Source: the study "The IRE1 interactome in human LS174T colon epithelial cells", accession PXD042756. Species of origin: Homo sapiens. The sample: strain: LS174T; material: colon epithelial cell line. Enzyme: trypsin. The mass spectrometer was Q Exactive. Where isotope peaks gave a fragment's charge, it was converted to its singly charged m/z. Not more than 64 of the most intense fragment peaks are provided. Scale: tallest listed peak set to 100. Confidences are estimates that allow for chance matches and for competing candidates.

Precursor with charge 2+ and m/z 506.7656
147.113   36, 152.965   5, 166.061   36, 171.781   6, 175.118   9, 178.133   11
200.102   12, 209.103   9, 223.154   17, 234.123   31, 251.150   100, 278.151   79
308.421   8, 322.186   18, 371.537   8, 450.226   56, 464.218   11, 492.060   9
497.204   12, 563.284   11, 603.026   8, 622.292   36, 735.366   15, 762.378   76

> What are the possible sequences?
LHAQVADMK, 99%

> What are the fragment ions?
147.113 -> y1 | 200.102 -> int(AQ) | 209.103 -> int(HA) | 223.154 -> a2 | 251.150 -> b2 | 278.151 -> y2 | 322.186 -> b3 | 450.226 -> y8^2 | 464.218 -> y4 | 563.284 -> y5 | 735.366 -> b7 | 762.378 -> y7

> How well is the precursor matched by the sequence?
The expected m/z is 506.7659, making the error -0.5 ppm.

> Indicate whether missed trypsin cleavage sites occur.
No missed cleavages.